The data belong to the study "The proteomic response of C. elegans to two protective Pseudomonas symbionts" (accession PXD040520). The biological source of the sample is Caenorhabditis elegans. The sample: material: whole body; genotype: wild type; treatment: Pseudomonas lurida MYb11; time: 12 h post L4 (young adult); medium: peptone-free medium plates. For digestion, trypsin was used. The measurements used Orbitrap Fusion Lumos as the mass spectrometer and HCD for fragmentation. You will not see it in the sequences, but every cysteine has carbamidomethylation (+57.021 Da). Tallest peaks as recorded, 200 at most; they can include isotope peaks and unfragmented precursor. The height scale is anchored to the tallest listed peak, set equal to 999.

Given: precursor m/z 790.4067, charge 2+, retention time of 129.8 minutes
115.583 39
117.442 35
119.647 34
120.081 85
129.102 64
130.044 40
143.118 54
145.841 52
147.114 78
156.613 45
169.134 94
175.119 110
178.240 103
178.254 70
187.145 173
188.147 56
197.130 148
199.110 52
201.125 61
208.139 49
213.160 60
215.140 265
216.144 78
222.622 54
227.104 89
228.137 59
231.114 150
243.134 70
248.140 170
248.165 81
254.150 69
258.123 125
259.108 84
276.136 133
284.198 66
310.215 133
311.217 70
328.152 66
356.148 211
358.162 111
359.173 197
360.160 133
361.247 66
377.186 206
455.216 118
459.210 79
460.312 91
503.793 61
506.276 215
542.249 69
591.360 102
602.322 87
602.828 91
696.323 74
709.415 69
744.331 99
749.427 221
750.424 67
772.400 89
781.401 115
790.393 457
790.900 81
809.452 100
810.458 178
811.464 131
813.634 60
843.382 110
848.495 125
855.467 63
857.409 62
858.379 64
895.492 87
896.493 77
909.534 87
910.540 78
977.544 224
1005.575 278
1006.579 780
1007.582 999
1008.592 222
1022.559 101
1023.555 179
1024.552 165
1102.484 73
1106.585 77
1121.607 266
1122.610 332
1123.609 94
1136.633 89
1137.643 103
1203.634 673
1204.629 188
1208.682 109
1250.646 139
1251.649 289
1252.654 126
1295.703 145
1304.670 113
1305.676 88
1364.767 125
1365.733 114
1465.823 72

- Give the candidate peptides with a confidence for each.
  {"QFTPEEVSAMVLTK": "near certain"}

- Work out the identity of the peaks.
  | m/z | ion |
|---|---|
| 120.081 | immonium F |
| 129.102 | y1-H2O |
| 147.114 | y1 |
| 248.140 | a2 |
| 248.165 | y2 |
| 258.123 | b2-H2O |
| 259.108 | b2-NH3 |
| 276.136 | b2 |
| 328.152 | int(TPE) |
| 356.148 | int(PEE) |
| 358.162 | int(EEV) |
| 359.173 | b3-H2O |
| 360.160 | b3-NH3 |
| 361.247 | y3 |
| 377.186 | b3 |
| 455.216 | int(PEEV) |
| 460.312 | y4 |
| 542.249 | int(PEEVS) |
| 591.360 | y5 |
| 602.322 | y11++ |
| 602.828 | y11++ M+1 |
| 749.427 | y7 |
| 750.424 | y7 M+1 |
| 781.401 | precursor-H2O++ |
| 848.495 | y8 |
| 977.544 | y9 |
| 1102.484 | b10-H2O |
| 1106.585 | y10 |
| 1203.634 | y11 |
| 1204.629 | y11 M+1 |
| 1304.670 | y12 |
| 1305.676 | y12 M+1 |

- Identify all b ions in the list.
  b2 and b3.

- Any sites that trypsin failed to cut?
  None present.

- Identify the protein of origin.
  Endoplasmic reticulum chaperone BiP homolog (hsp-4, P20163), residues 141 to 154.

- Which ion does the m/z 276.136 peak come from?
  The peak at m/z 276.136 is b2: the first 2 residues (QF), charge 1+.